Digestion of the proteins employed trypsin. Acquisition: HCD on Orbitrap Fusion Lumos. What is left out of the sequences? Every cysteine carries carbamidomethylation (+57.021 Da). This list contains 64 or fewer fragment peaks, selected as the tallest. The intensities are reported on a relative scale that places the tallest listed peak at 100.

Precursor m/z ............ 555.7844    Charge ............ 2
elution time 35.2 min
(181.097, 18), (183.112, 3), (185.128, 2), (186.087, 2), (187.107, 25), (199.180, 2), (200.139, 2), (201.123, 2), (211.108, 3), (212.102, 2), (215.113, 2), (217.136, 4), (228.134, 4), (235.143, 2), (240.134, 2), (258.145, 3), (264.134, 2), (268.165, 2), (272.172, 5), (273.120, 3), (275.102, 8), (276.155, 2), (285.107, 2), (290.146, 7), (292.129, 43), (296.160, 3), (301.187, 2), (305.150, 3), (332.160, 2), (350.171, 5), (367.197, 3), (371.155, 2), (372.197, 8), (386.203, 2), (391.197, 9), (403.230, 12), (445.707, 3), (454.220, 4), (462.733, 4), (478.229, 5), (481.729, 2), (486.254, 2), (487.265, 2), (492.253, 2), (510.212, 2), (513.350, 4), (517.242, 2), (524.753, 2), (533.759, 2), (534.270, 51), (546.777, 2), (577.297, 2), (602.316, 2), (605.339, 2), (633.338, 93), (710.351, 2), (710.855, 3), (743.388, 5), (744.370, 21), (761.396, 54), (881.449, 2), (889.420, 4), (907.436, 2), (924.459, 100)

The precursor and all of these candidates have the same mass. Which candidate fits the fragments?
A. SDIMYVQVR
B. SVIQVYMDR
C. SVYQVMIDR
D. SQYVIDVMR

Answer: C, SVYQVMIDR. The counts of b and y ions that match are 0 for A, 4 for B, 11 for C and 2 for D.

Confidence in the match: confident, 99%
Fragment ions: 187.107 = b2+ | 200.139 = internal QV-CO | 228.134 = internal QV | 264.134 = internal YQ-CO | 273.120 = y2-NH3+ | 290.146 = y2+ | 292.129 = internal YQ | 332.160 = b3-H2O+ | 350.171 = b3+ | 372.197 = y6-H2O++ | 386.203 = y3-NH3+ | 391.197 = internal VYQ | 403.230 = y3+ | 454.220 = y7-NH3++ | 462.733 = y7++ | 478.229 = b4+ | 517.242 = y4-NH3+ | 534.270 = y4+ | 546.777 = precursor-H2O++ | 577.297 = b5+ | 633.338 = y5+ | 743.388 = y6-H2O+ | 744.370 = y6-NH3+ | 761.396 = y6+ | 907.436 = y7-NH3+ | 924.459 = y7+